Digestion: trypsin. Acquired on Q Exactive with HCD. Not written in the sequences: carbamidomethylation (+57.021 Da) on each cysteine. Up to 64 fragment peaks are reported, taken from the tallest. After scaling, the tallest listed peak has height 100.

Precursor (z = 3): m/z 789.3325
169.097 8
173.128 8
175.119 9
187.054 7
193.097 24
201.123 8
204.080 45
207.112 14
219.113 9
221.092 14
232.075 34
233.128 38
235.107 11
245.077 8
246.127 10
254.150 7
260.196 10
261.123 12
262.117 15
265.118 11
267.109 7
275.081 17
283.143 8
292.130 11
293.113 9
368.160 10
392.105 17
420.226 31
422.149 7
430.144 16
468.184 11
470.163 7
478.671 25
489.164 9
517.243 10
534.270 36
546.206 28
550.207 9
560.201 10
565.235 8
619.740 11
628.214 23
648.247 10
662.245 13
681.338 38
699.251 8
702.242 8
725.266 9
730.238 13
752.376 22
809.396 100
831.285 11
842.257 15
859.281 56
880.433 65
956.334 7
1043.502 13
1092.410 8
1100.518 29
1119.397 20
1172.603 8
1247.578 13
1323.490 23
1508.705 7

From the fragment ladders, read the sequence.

Neutral precursor mass: 2364.976 Da, from m/z 789.3325 at charge 3+.

y-ion series, C-terminus onward, starting at 19.018 (water plus a proton):
y2 260.196: +241.178 = maybe K + L/I; order not shown
y3 420.226: +160.030 = C(+57.02)
y4 534.270: +114.044 = N
y5 681.338: +147.068 = F
y6 752.376: +71.038 = A
y7 809.396: +57.020 = G
y8 880.433: +71.037 = A
y9 1043.502: +163.069 = Y
y10 1100.518: +57.016 = G
y11 1247.578: +147.060 = F
MH+ exceeds the last y ion by 1118.40, corresponding to a stretch that the mass alone does not identify

Stepping through the b ions from the N-terminus, beginning from a proton (1.007):
b2 232.075: +231.068 = maybe A + C(+57.02); order not shown
b3 392.105: +160.030 = C(+57.02)
b 730.238: +338.133 = a stretch that the mass alone does not identify
b 859.281: +129.043 = E
b 956.334: +97.053 = P
b 1119.397: +163.063 = Y
b 1323.490: +204.093 = maybe F + G; order not shown

Partial sequence: (231.068 Da)C(338.133 Da)EPYFGYAGAFNC(241.178 Da).

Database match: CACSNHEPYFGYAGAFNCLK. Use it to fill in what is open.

231.068: C[+57.0215]A, 231.068 by calculation
338.133: SNH, 338.134 by calculation
241.178: LK, 241.179 by calculation
Peptide mass: 2364.971 Da (calculated).

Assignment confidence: secure
Annotation: 809.396 [y7], 880.433 [y8], 859.281 [b7], 204.080 [a2], 233.128 [int(PY-CO)], 681.338 [y5], 534.270 [y4], 232.075 [b2], 420.226 [y3], 1100.518 [y10], 478.671 [b8(2+)], 193.097 [int(GY-CO)], 1323.490 [b11], 752.376 [y6], 1119.397 [b9], 275.081 [int(NC)], 392.105 [b3], 430.144 [b7(2+)], 262.117 [int(FN)], 842.257 [b7-NH3], 207.112 [int(YA-CO)], 221.092 [int(GY)], 1043.502 [y9], 1247.578 [y11], 662.245 [b11(2+)], 730.238 [b6], 261.123 [int(PY)], 831.285 [a7], 292.130 [int(GYA)], 468.184 [int(SNHE)], 235.107 [int(YA)], 260.196 [y2], 517.243 [y4-NH3], 368.160 [int(YFG)], 560.201 [b9(2+)], 219.113 [int(AF)], 702.242 [a6], 267.109 [int(HE)], 422.149 [int(FNC)], 956.334 [b8]